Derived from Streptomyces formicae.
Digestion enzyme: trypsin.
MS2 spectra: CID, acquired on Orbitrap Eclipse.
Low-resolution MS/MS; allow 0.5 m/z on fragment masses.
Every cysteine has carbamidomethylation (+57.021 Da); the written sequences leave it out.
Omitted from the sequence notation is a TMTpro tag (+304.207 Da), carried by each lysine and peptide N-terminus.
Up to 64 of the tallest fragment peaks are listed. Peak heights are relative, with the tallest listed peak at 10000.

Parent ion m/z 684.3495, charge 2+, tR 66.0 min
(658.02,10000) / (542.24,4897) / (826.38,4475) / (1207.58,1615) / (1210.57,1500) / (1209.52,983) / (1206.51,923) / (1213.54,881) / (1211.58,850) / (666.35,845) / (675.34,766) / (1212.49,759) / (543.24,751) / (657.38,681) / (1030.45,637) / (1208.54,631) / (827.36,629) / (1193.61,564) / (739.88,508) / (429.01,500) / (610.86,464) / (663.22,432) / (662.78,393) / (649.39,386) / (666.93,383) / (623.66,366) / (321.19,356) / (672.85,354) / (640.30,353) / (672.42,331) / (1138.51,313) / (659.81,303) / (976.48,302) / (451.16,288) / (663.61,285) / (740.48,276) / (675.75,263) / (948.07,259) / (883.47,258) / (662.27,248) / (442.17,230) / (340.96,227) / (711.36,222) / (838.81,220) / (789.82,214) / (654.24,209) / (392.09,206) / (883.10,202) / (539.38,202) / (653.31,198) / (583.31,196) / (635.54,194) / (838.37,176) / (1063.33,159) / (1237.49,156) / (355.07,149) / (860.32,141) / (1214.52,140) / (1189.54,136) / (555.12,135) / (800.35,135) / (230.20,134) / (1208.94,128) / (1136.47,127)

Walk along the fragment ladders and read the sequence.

The uncharged mass of the precursor at m/z 684.3495 (2+) is 1366.684 Da.

In the y series, reading runs from the C-terminus and begins at water plus a proton (19.018):
y? 542.24: +523.22 = unidentified residues
y? 657.38: +115.14 = D
y? 976.48: +319.10 = a gap that may be R + Y (this step gives no order)
From the last y ion to the whole peptide (MH+): 391.21 = S with the terminal +304.21

b ladder as read from the N-terminus, with a proton (1.007) as the base:
b1 392.09: +391.08 = S with the terminal +304.21
b2 539.38: +147.29 = F
b3 640.30: +100.92 = T
b4 711.36: +71.06 = A
b5 826.38: +115.02 = D
b6 883.47: +57.09 = G
b7 1030.45: +146.98 = F
b8 1193.61: +163.16 = Y
Delta (MH+ - H2O - last b): 156.07 = R

Match = SFTADGFYR, mass (calc.) = 1366.684 Da.

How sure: 99%
Peak labels:
  542.24 y4
  826.38 b5
  675.34 precursor-H2O^2
  543.24 y4 isotope
  657.38 y5
  1030.45 b7
  827.36 b5 isotope
  1193.61 b8
  321.19 y2-NH3
  640.30 b3
  976.48 y8
  883.47 b6
  711.36 b4
  392.09 b1
  539.38 b2